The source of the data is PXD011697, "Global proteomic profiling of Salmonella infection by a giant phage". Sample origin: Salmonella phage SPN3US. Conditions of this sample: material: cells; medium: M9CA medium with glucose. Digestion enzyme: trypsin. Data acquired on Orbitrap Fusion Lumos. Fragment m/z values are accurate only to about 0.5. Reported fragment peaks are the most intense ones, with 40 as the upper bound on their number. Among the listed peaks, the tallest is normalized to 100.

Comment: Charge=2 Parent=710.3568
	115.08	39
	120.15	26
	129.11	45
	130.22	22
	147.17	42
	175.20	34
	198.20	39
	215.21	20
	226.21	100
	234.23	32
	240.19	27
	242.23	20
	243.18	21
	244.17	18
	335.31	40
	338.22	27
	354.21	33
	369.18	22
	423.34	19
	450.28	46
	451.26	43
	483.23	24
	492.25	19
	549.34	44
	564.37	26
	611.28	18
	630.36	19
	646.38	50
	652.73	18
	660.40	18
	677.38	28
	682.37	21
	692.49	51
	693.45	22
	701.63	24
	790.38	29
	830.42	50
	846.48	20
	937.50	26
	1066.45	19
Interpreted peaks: y1 +K (147.17); y2 +S (234.23); y3 +T (335.31); y4 +D (450.28); y5 +V (549.34); y6 +Q (677.38); y7 +L (790.38); y8 +F (937.50); y9 +E (1066.45); b2 +PQ (226.21); b3 +Q (354.21); b4 +E (483.23); b5 +F (630.36); y1-H2O (129.11); y6-NH3 (660.40); a2 (198.20); p-H2O 2+ (701.63); imm F (120.15)
Ranking:
1) PQQEFLQVDTSK (prob. 0.99)
Formula: C62H98N16O22
Precursor error: -3.6 ppm
Explained intensity: 51%
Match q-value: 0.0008
Neutral mass: 1418.699 Da
Cleavage: one end was not made by the enzyme